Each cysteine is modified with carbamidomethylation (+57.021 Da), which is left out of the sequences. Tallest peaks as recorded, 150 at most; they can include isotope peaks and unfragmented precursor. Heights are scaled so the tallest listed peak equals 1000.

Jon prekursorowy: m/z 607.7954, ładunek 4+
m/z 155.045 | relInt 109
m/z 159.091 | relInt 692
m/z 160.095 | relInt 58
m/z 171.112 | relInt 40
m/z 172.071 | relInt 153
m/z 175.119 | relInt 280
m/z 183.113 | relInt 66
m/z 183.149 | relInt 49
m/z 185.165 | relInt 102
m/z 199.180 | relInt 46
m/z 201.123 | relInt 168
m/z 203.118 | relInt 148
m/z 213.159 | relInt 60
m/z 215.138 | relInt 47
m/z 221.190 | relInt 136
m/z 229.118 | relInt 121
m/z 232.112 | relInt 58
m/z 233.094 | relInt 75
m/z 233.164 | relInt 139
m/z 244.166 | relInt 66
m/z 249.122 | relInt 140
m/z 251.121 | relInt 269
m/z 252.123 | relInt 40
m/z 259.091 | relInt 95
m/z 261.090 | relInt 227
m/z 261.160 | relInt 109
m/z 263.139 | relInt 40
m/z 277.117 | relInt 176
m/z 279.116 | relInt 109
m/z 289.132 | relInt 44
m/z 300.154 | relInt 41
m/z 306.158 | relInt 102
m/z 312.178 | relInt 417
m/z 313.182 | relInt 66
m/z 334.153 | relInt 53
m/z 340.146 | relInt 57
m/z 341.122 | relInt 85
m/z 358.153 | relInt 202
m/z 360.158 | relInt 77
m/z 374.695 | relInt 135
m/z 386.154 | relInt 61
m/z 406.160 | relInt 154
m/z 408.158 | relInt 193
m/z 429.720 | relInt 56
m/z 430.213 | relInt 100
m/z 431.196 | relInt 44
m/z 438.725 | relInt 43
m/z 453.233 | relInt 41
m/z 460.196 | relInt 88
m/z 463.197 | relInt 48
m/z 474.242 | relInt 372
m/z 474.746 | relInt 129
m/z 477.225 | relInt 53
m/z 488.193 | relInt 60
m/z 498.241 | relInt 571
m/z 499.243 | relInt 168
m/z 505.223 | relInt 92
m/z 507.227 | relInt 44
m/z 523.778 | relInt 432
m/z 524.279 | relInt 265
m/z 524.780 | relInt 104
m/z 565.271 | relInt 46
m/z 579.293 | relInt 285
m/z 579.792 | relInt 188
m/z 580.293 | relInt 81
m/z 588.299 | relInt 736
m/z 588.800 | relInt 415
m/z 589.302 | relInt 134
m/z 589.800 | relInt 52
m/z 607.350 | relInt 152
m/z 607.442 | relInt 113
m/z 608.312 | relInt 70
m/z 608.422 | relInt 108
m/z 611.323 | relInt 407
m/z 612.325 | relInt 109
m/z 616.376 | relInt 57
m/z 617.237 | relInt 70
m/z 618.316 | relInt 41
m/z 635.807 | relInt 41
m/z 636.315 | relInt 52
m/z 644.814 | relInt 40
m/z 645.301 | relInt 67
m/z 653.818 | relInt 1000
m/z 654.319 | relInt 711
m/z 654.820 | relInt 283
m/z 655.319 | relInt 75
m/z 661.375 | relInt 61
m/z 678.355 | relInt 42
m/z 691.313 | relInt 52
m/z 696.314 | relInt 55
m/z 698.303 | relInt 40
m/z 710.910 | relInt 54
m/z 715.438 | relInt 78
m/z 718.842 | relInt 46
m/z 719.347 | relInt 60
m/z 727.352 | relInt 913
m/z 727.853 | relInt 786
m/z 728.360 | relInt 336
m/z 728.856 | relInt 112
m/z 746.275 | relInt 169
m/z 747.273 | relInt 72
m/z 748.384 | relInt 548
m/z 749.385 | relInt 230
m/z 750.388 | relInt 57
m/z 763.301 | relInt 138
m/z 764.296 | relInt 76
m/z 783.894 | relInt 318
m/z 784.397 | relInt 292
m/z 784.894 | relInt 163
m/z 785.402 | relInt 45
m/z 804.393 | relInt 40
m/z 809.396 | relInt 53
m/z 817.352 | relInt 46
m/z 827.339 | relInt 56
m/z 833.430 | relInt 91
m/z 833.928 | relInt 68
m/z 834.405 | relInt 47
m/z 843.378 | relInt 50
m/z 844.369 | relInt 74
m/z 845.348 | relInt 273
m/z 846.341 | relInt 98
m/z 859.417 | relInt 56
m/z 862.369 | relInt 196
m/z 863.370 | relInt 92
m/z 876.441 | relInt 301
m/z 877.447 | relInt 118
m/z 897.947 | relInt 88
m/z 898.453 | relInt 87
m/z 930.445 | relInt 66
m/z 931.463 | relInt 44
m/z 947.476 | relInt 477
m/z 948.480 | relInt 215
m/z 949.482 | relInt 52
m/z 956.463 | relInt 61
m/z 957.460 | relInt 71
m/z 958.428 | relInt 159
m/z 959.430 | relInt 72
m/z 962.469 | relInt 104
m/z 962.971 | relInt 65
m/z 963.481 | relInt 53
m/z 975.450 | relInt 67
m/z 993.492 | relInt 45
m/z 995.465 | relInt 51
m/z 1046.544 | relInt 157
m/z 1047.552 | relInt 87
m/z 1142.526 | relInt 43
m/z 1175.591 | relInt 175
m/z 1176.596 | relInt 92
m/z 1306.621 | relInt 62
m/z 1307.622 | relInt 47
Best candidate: GNWFEEVLFMEVAQHIGEHR
Match confidence: very high
Modified residues: none
Precursor mass error: +3.9 ppm
Explained intensity: 88%
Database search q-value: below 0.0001
Protein: ATP synthase subunit beta (atpD, O67828)
Location: 45-64
Precursor neutral mass: 2427.152 Da
Matched peaks: 653.818: y11(2+); 727.352: y12(2+); 727.853: y12(2+)+i; 588.299: y10(2+); 654.319: y11(2+)+i; 159.091: W immonium; 498.241: y4; 748.384: y6; 947.476: y8; 523.778: y9(2+); 312.178: y2; 588.800: y10(2+)+i; 611.323: y5; 474.242: y8(2+); 728.360: y12(2+)+2i; 783.894: y13(2+); 876.441: y7; 784.397: y13(2+)+i; 579.293: y10-H2O(2+); 654.820: y11(2+)+2i; 175.119: y1; 845.348: b7-NH3; 251.121: int. FM-CO; 524.279: y9(2+)+i; 749.385: y6+i; 261.090: int. ME; 948.480: y8+i; 358.153: b3; 862.369: b7; 408.158: int. FME; 579.792: y10-H2O(2+)+i; 277.117: int. FE; 1175.591: y10; 746.275: b6-NH3; 201.123: int. EV-CO; 499.243: y4+i; 784.894: y13(2+)+2i; 958.428: b8-NH3; 1046.544: y9; 406.160: int. FEE; 172.071: b2; 249.122: int. FE-CO; 233.164: int. LF-CO; 763.301: b6; 374.695: y6(2+); 589.302: y10(2+)+2i; 474.746: y8(2+)+i; 229.118: int. EV; 877.447: y7+i; 728.856: y12(2+)+3i; 261.160: int. LF; 279.116: int. FM; 612.325: y5+i; 155.045: b2-NH3; 524.780: y9(2+)+2i; 962.469: y16(2+); 185.165: int. VL-CO; 306.158: int. WF-CO; 430.213: y7-NH3(2+); 259.091: int. EE; 1176.596: y10+i; 863.370: b7+i; 505.223: b4; 833.430: y14(2+); 897.947: y15(2+); 898.453: y15(2+)+i; 1047.552: y9+i; 341.122: b3-NH3; 580.293: y10-H2O(2+)+2i; 360.158: int. MEV; 233.094: int. ME-CO; 655.319: y11(2+)+3i; 844.369: b7-H2O; 959.430: b8-NH3+i; 747.273: b6-NH3+i; 617.237: b5-NH3; 833.928: y14(2+)+i; 645.301: y11-NH3(2+); 975.450: b8; 313.182: y2+i; 930.445: y8-NH3; 962.971: y16(2+)+i; 1306.621: y11; 719.347: y12-NH3(2+)+i; 488.193: b4-NH3; 213.159: int. VL; 160.095: W immonium+i; 750.388: y6+2i; 429.720: y7-H2O(2+); 859.417: y7-NH3; 477.225: a4; 963.481: y16(2+)+2i; 334.153: int. WF; 949.482: y8+2i; 589.800: y10(2+)+3i; 463.197: int. WFE; 1307.622: y11+i; 718.842: y12-NH3(2+); 785.402: y13(2+)+3i; 431.196: int. MEVA; 507.227: int. FMEV; 438.725: y7(2+); 300.154: int. EVA; 252.123: int. FM-CO+i; 644.814: y11-H2O(2+); 171.112: int. VA

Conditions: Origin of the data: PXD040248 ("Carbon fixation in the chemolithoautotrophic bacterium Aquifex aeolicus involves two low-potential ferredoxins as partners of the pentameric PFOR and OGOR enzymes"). Sample source (organism): Aquifex aeolicus. The sample: strain: VF5; material: cells; medium: SME mineral medium with thiosulfate under H2/CO2; time: late exponential phase; extract: total protein extract (5% SDS), S-Trap digestion. enzyme=trypsin. These are HCD spectra acquired on Q Exactive.